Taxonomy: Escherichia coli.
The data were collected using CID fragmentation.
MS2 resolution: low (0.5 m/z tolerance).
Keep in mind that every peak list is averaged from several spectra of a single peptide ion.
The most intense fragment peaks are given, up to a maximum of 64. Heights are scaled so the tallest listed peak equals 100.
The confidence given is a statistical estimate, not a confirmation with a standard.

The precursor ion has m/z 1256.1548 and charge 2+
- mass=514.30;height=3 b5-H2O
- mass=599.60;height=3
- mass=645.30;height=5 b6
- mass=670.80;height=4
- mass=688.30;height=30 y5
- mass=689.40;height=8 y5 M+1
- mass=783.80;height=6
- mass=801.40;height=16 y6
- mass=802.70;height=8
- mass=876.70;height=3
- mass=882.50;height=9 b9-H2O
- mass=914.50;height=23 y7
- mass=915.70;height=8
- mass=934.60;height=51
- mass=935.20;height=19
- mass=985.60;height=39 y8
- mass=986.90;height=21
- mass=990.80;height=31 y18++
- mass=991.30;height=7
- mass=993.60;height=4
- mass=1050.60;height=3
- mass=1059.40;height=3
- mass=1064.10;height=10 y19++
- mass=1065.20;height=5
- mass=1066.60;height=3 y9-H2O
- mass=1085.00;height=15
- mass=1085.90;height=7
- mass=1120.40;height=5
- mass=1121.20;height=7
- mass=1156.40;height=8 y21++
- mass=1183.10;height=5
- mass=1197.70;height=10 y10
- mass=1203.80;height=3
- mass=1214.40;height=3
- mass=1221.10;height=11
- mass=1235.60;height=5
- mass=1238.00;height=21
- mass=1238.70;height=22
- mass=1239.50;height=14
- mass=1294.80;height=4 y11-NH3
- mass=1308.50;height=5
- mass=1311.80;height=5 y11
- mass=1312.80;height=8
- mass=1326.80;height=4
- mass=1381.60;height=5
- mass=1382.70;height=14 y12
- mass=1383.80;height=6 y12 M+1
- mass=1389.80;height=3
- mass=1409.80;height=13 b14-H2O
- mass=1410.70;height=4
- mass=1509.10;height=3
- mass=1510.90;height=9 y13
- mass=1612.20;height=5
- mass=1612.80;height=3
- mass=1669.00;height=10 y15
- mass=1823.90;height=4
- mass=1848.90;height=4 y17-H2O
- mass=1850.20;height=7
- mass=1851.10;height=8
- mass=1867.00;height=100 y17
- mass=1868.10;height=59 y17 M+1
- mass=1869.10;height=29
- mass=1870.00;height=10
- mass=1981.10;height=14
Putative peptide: EAAIFLPTGTQANLVALLSHC(cam)ER
ID confidence: 0.99
Next best: none
Modifications: carbamidomethylation on C21
Calculated monoisotopic mass: 2510.2951 Da
Explained intensity: 53%
Bond coverage: 13 of 22
From protein: Low specificity L-threonine aldolase (ltaE, P75823)
Protein positions: 50-72
Organism: Escherichia coli
Order not shown by the fragments: E1-A2, A3-I4, P7-T8, G9-T10, L14-V15, S19-R23